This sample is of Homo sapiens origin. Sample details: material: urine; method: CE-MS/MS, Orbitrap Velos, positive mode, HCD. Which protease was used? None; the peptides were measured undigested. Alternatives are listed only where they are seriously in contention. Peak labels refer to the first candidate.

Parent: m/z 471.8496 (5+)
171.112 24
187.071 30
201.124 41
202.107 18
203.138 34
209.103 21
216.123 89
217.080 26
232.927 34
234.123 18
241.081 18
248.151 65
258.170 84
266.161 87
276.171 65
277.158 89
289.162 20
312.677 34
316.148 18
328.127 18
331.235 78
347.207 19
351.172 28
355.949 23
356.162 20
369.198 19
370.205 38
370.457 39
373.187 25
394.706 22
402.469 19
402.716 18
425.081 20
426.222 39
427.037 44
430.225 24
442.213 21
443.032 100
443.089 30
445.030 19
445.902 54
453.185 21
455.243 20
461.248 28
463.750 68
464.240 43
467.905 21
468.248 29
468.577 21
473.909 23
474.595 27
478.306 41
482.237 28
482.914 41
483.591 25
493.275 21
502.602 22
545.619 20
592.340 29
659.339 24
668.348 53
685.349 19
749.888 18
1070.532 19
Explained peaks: y2+ +AL (203.138), y3+ +K (331.235), y4+ +F (478.306), y5+ +N (592.340), b2+ +HK (266.161), b4+ +SE (482.237), b11++ (668.348), b11+++ (445.902), b12+++ +L (483.591), b13+++ +G (502.602), b14+++ +E (545.619), b2-H2O+ (248.151), b8-H2O++ (464.240), b11-H2O++ (659.339), parent-H2O^5 (468.248), int SEV (316.148), int FKA (347.207), int NFKA (461.248)
Call: HKSEVAHRFKDLGEENFKAL [99%]
PTMs: none; Mass error: -0.6 ppm; Cleavages seen: 10 of 19; From protein: Albumin (ALB, P02768); Precursor neutral mass: 2354.212 Da